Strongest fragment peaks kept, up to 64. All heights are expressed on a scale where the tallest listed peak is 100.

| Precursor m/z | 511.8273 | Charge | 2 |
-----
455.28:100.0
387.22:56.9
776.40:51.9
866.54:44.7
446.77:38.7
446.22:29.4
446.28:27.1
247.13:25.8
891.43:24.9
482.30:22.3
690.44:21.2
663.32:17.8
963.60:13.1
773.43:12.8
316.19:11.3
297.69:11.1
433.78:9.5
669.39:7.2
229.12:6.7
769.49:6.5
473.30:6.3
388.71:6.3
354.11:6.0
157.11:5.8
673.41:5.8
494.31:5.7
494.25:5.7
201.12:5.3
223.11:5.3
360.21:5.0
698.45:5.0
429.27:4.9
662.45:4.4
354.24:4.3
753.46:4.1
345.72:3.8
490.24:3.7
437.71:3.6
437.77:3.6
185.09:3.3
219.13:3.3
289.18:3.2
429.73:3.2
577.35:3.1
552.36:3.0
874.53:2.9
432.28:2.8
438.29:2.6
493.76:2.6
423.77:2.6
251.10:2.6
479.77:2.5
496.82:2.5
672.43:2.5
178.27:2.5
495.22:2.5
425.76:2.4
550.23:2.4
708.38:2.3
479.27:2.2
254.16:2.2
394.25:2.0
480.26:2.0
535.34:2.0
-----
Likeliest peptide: RPALRLPSL, very high, 99%
PTMs: none; Molecular formula: C46H83N15O11; Calculated mass: 1021.6396 Da; Precursor mass error: +0.4 ppm; Bonds covered: 8 of 8; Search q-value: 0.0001; Species: Homo sapiens; Observed mass: 1021.640 Da; Residues whose order the peaks leave open: none
Identified fragments: 201.12 = y2-H2O | 219.13 = y2 | 254.16 = b2 | 289.18 = b5-NH3^2 | 297.69 = b5^2 | 316.19 = y3 | 345.72 = b6-NH3^2 | 354.24 = b6^2 | 394.25 = b7-NH3^2 | 429.27 = y4 | 433.78 = y8^2 | 437.77 = b8-NH3^2 | 438.29 = b4 | 446.28 = b8^2 | 577.35 = b5-NH3 | 690.44 = b6-NH3 | 698.45 = y6 | 769.49 = y7 | 866.54 = y8 | 874.53 = b8-NH3

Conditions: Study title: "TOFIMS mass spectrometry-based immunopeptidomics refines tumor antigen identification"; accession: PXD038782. The specimen is from Homo sapiens. Sample conditions: extract: HLA ligand immunoaffinity purification; method: Orbitrap Fusion Lumos DDA. No protease was added before measurement. Fragmentation was carried out by CID.